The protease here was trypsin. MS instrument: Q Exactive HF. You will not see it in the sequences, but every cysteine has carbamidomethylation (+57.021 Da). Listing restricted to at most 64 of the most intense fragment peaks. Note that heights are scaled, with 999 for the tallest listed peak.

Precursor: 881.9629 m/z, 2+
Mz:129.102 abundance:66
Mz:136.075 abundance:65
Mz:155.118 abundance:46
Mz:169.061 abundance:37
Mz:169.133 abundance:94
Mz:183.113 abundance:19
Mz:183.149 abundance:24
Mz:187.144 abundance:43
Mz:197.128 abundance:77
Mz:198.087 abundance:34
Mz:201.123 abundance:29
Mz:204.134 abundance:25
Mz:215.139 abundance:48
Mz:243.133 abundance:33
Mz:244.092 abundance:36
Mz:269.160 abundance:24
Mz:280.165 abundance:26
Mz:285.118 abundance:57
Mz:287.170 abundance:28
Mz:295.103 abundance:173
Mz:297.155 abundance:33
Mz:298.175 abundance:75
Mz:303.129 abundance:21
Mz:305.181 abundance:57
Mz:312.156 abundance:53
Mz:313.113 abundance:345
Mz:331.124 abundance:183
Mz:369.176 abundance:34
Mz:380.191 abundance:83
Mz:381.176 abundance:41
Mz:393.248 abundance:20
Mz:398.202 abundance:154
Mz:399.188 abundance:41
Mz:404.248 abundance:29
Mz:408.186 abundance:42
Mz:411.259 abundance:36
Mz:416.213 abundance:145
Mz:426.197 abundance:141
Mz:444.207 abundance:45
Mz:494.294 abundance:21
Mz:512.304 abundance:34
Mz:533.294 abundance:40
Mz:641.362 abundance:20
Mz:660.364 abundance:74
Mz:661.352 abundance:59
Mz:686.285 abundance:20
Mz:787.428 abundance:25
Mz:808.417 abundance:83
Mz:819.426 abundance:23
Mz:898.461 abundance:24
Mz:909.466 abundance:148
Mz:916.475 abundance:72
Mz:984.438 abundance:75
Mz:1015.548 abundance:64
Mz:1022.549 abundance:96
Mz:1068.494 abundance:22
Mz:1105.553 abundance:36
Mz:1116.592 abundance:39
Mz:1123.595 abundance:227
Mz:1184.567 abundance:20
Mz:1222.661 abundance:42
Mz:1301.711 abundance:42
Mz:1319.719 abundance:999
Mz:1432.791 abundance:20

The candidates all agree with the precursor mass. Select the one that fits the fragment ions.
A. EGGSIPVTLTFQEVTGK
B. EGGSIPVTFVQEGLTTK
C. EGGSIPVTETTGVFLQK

The answer is EGGSIPVTLTFQEVTGK, option A.

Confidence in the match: 0.99
Ion assignments:
- 129.102: y1-H2O
- 169.061: b2-H2O
- 169.133: PV-CO internal
- 183.113: SI-H2O internal
- 187.144: TL-CO internal
- 197.128: PV internal
- 201.123: SI internal
- 204.134: y2
- 215.139: TL internal
- 244.092: b3
- 280.165: SIP-H2O internal
- 287.170: y3-H2O
- 298.175: SIP internal
- 303.129: a4
- 305.181: y3
- 313.113: b4-H2O
- 331.124: b4
- 404.248: y4
- 411.259: IPVT internal
- 416.213: a5
- 426.197: b5-H2O
- 444.207: b5
- 512.304: PVTLT internal
- 533.294: y5
- 660.364: y12++
- 661.352: y6
- 808.417: y7
- 909.466: y8
- 1022.549: y9
- 1123.595: y10
- 1222.661: y11
- 1301.711: y12-H2O
- 1319.719: y12
- 1432.791: y13